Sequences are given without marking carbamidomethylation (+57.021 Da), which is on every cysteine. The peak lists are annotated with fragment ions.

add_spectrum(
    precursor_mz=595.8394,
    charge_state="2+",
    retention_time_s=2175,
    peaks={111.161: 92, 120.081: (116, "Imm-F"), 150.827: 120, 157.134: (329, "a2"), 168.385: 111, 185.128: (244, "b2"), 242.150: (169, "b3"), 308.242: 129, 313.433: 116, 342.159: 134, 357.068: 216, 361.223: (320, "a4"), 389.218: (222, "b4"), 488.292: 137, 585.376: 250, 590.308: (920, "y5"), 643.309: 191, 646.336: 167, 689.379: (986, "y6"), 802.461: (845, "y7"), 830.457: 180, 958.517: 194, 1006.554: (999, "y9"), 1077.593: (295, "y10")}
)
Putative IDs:
1. IAGFLVGQVMR, 99%
Mods: none
Chemical formula: C54H91N15O13S
Cleavages seen: 6 of 10
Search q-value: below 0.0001
Species: Ferrimicrobium acidiphilum
Precursor neutral mass: 1189.664 Da

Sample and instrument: Source species: Ferrimicrobium acidiphilum DSM 19497. Sample details: strain: DSM 19497; material: cells. Peptides were generated by digestion with trypsin. Setup: Orbitrap Fusion, HCD.